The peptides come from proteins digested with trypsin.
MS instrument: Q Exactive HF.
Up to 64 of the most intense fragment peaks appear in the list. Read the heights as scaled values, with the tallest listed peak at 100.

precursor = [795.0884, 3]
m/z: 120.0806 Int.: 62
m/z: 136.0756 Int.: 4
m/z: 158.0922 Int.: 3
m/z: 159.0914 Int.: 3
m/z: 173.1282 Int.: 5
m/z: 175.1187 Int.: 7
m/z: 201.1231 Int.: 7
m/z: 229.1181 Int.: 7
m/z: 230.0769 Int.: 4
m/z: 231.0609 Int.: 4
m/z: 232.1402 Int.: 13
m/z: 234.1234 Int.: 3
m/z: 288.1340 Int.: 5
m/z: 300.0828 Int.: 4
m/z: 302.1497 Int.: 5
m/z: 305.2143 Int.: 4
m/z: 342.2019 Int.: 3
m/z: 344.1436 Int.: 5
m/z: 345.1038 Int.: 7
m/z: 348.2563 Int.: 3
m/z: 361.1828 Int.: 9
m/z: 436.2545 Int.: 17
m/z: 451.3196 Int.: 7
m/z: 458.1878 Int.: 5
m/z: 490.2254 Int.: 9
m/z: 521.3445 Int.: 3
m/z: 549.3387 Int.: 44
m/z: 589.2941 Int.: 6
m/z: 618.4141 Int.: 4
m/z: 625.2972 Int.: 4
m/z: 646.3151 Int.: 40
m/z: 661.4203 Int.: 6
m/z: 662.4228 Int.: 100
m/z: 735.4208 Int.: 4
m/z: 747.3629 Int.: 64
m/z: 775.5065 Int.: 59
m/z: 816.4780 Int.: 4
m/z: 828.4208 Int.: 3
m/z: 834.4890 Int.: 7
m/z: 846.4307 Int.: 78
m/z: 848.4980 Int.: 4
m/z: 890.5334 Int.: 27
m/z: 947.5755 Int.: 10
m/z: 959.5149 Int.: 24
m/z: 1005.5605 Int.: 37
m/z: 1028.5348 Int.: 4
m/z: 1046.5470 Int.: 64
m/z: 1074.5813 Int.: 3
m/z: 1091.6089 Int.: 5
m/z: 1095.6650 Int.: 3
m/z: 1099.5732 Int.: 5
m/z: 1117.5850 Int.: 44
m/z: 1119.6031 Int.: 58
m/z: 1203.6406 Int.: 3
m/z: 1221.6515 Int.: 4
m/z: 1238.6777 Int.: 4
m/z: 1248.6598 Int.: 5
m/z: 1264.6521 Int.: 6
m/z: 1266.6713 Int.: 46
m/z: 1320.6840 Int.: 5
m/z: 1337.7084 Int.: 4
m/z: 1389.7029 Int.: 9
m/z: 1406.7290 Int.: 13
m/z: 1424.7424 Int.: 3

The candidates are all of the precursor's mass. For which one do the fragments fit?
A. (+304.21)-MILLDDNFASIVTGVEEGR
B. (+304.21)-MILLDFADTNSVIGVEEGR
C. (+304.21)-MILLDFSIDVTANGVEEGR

Select A ((+304.21)-MILLDDNFASIVTGVEEGR). b and y ions matched to peaks: 22 for A, 12 for B and 12 for C.

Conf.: 0.99
Peak assignments:
662.4228,b3
846.4307,y8
1046.5470,y10
747.3629,y7
120.0806,imm(F)
775.5065,b4
1119.6031,b7
1266.6713,b8
1117.5850,y11
549.3387,b2
646.3151,y6
1005.5605,b6
890.5334,b5
959.5149,y9
436.2545,b1
232.1402,y2
1406.7290,b10-H2O
361.1828,y3
490.2254,y4
229.1181,int. LD
345.1038,int. DDN
175.1187,y1
201.1231,int. SI
589.2941,y5
1264.6521,y12
344.1436,int. LDD
173.1282,int. SI-CO
1091.6089,a7
1248.6598,b8-H2O
458.1878,int. LDDN
1320.6840,b9-NH3
1099.5732,y11-H2O
230.0769,int. DN
1337.7084,b9
1028.5348,y10-H2O
231.0609,int. DD
305.2143,cleaved tag
1238.6777,a8
342.2019,int. LLD
158.0922,y1-NH3
521.3445,a2
1424.7424,b10
828.4208,y8-H2O